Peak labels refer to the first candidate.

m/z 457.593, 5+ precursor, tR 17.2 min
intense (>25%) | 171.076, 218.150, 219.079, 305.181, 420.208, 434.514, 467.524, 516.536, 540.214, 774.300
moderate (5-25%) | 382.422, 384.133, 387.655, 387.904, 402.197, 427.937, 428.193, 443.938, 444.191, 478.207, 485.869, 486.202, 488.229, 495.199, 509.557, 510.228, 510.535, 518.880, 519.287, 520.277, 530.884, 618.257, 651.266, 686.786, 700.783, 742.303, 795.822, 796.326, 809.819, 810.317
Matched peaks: 218.150: y2 +AK | 305.181: y3 +S | 420.208: y4 +D | 384.133: b3 +DMH | 700.783: b11²⁺ | 467.524: b11³⁺ | 774.300: b12²⁺ +M[+15.9949] | 516.536: b12³⁺ | 809.819: b13²⁺ +A | 540.214: b13³⁺ | 402.197: y4-H2O | 219.079: a2 | 810.317: b13²⁺ M+1
Proposed peptides:
1. DMHAC[+57.0215]HEHRPEM[+15.9949]AM[+15.9949]VDSAK [0.90]
Matched intensity: 57%; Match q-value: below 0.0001; Organism: Cupriavidus metallidurans; Precursor neutral mass: 2282.929 Da; Order not shown by the fragments: D1-H3, A4-E11, M14-V15, A18-K19

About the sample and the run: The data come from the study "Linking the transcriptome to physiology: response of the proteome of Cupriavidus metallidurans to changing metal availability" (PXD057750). Sample organism: Cupriavidus metallidurans CH34. Protein digestion was performed with trypsin. Mass spectrometer Orbitrap Exploris 480, fragmentation HCD.